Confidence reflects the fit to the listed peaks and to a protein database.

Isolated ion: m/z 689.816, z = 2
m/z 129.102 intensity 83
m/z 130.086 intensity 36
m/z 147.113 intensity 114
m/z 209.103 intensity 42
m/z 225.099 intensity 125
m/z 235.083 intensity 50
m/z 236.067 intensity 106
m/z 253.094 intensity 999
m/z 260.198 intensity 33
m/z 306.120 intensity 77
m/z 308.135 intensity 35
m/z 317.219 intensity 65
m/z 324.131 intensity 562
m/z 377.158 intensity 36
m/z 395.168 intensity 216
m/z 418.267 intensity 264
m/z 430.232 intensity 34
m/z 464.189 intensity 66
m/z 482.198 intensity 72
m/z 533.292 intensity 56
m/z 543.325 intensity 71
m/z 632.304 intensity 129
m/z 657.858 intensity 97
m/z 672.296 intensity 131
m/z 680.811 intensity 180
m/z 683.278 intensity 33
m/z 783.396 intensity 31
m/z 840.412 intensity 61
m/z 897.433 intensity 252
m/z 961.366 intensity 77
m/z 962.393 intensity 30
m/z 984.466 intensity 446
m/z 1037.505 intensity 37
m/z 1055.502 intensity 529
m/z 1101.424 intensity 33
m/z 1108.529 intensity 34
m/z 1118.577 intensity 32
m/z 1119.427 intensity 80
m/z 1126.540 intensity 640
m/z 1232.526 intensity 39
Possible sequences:
1. DHAASGGSYDTGIK | 99%
Mods: none
Molecular formula: C57H87N17O23
Calculated monoisotopic mass: 1377.6161 Da
Intensity explained: 90%
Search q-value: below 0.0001
Neutral mass: 1377.617 Da
Residues the ladder does not order: none
Fragment annotation: 129.102 y_1-H2O; 130.086 y_1-NH3; 147.113 y_1; 209.103 internal HA; 225.099 a_2; 235.083 b_2-H2O; 253.094 b_2; 260.198 y_2; 306.120 b_3-H2O; 317.219 y_3; 324.131 b_3; 377.158 b_4-H2O; 395.168 b_4; 418.267 y_4; 464.189 b_5-H2O; 482.198 b_5; 533.292 y_5; 632.304 y_13²⁺; 680.811 prec-H2O²⁺; 683.278 b_8; 783.396 y_7; 840.412 y_8; 897.433 y_9; 961.366 b_10; 984.466 y_10; 1055.502 y_11; 1101.424 b_12-H2O; 1108.529 y_12-H2O; 1119.427 b_12; 1126.540 y_12; 1232.526 b_13

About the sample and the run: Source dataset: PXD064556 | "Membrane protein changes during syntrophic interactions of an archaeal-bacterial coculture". The study's record names Nitratidesulfovibrio vulgaris str. Hildenborough and Methanococcus maripaludis S2. Enzyme used for proteolysis: trypsin. Instrument used: Orbitrap Exploris 480. Fragmentation used: HCD.